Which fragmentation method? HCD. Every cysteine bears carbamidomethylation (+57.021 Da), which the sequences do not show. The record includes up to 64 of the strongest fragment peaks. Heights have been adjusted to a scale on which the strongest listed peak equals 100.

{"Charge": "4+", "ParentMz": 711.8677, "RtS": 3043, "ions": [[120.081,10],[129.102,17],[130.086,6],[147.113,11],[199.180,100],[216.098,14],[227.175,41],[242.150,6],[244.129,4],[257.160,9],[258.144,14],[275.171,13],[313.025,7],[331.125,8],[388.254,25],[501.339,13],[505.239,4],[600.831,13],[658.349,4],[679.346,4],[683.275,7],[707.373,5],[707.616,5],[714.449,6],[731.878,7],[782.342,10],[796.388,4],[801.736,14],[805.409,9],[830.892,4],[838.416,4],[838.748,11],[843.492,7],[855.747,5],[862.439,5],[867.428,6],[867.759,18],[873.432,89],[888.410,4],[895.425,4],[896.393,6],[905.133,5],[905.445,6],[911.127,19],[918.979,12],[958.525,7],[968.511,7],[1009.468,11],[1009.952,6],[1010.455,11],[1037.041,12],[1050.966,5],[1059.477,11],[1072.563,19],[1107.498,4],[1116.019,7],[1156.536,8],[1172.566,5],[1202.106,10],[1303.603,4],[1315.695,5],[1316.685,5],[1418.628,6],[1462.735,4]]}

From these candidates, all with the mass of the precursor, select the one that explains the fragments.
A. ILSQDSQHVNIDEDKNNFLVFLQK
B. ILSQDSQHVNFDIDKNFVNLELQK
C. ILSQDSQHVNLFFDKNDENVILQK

C, namely ILSQDSQHVNLFFDKNDENVILQK. How many b and y ions does each candidate match? 12 for A, 12 for B and 22 for C.

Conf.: very strong
Marked peaks: {"120.08": "immonium F", "129.10": "y1-H2O+", "130.09": "y1-NH3+", "147.11": "y1+", "199.18": "a2+", "216.10": "int. SQ", "227.18": "b2+", "242.15": "int. LQ", "244.13": "int. DK", "257.16": "y2-H2O+", "258.14": "y2-NH3+", "275.17": "y2+", "331.13": "int. SQD", "388.25": "y3+", "501.34": "y4+", "505.24": "int. FDKN", "600.83": "y10++", "658.35": "y11++", "707.62": "precursor-NH3++++", "714.45": "y6+", "731.88": "y12++", "801.74": "y20+++", "805.41": "y13++", "843.49": "y7+", "873.43": "y22+++", "911.13": "y23+++", "918.98": "y15++", "958.53": "y8+", "968.51": "y16++", "1037.04": "y17++", "1072.56": "y9+", "1172.57": "b20++", "1202.11": "y20++", "1315.70": "y11+"}